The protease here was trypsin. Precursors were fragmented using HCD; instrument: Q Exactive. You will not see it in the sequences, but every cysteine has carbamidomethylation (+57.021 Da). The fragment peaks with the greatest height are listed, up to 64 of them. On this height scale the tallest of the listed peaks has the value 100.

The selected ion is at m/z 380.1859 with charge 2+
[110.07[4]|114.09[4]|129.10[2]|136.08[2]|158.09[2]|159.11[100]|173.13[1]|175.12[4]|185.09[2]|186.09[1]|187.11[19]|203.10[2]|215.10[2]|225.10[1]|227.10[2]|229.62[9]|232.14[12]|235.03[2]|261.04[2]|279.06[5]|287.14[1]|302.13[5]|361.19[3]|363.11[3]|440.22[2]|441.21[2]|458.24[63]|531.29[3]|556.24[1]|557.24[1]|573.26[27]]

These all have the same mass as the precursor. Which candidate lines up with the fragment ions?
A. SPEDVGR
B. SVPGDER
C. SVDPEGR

C
The b and y ions that match come to 3 for A, 4 for B and 9 for C.

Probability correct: 98%
What each peak is: y1-NH3 158.09, a2 159.11, y1 175.12, b2 187.11, internal VD 215.10, internal PE 227.10, y4++ 229.62, y2 232.14, y5++ 287.14, b3 302.13, y3 361.19, y4-H2O 440.22, y4-NH3 441.21, y4 458.24, y5 573.26